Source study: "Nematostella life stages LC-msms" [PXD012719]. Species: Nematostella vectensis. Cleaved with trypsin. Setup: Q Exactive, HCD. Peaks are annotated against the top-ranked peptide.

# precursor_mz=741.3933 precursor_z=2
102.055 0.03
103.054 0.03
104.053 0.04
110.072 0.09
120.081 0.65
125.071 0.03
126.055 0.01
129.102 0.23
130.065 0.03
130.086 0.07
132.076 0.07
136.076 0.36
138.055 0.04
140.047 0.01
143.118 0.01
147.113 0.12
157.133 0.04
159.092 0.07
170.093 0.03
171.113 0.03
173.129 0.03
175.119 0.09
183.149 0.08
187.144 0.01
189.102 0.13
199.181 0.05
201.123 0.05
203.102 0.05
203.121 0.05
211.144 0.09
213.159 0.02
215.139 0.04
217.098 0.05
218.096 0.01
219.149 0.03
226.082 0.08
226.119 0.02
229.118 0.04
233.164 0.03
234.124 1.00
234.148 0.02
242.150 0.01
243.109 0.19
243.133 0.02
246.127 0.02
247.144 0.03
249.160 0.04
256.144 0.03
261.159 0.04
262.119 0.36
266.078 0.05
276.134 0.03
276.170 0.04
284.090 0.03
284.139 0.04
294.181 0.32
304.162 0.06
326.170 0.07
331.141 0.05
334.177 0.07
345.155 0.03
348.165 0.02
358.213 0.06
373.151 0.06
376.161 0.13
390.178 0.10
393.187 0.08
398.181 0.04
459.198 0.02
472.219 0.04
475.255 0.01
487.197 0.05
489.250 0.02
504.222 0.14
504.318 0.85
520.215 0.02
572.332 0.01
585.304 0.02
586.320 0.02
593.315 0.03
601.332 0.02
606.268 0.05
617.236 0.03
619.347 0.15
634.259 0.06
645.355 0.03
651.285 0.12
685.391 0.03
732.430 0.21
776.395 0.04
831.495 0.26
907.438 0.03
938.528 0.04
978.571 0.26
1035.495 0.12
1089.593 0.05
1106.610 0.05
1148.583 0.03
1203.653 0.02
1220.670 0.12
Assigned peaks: y_1 = 147.113 | y_2 = 294.181 | y_4 = 504.318 | y_5 = 619.347 | y_6 = 732.430 | y_7 = 831.495 | y_8 = 978.571 | y_9 = 1106.610 | y_10 = 1220.670 | b_2 = 262.119 | b_3 = 376.161 | b_4 = 504.222 | b_5 = 651.285 | y_1-H2O = 129.102 | y_1-NH3 = 130.086 | y_2-H2O = 276.170 | y_5-H2O = 601.332 | y_9-NH3 = 1089.593 | y_10-NH3 = 1203.653 | b_4-NH3 = 487.197 | b_5-NH3 = 634.259 | a_2 = 234.124 | a_3 = 348.165 | internal PI-CO = 183.149 | internal LD-CO = 201.123 | internal PI = 211.144 | internal VL = 213.159 | internal FV-CO = 219.149 | internal LD = 229.118 | internal IF-CO = 233.164 | internal NQ = 243.109 | internal FV = 247.144 | internal IF = 261.159 | internal QF = 276.134 | internal LDP = 326.170 | internal PIF = 358.213 | internal FNQ = 390.178 | internal FVLD = 475.255 | imm. F = 120.081
Peptide call: [Carbamidomethyl]-GFNQFVLDPIFK
Match confidence: 0.70
Also possible: none in contention
Measured neutral mass: 1480.772 Da